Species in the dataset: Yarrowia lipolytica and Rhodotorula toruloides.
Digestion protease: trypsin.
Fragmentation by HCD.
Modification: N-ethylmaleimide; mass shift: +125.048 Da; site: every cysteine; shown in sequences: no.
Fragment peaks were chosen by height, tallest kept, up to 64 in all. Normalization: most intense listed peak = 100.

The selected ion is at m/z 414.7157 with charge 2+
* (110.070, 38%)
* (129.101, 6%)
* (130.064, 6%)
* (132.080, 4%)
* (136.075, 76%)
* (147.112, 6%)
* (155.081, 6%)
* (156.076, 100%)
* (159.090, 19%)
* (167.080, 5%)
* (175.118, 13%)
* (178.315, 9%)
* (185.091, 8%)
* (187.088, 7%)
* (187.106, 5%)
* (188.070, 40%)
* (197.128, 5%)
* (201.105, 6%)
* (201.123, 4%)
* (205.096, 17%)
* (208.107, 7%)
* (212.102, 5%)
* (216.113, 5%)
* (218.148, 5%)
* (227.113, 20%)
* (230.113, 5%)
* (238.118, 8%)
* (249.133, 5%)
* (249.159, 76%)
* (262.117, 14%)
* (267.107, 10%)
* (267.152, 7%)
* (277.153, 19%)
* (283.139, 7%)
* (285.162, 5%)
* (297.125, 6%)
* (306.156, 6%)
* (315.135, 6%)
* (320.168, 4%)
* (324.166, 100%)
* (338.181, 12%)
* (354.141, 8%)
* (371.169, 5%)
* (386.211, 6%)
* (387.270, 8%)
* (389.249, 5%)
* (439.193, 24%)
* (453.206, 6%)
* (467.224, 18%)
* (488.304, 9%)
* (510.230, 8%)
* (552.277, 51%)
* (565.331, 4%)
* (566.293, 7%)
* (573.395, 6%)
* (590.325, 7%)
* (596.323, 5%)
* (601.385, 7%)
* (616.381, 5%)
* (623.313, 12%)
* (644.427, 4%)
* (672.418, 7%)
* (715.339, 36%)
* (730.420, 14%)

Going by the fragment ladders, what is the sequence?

The precursor at m/z 414.7157, charge 2+, has a neutral mass of 827.417 Da.

y ladder, read from the C-terminal end, beginning with water plus a proton (19.018):
y1 156.076: +137.058 = H
y2 227.113: +71.037 = A
y3 324.166: +97.053 = P
y4 439.193: +115.027 = D
y5 552.277: +113.084 = L/I
y6 715.339: +163.062 = Y
Remainder from the last y ion to MH+: 113.09 = L/I

The assignment is IYLDPAH, and calculation gives its mass as 827.418 Da. The mass differences alone cannot distinguish L from I.

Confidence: 99%
Peak identities: 110.070 [H immonium], 136.075 [Y immonium], 156.076 [y1], 227.113 [y2], 249.159 [a2], 277.153 [b2], 306.156 [y3-H2O], 324.166 [y3], 439.193 [y4], 552.277 [y5], 715.339 [y6]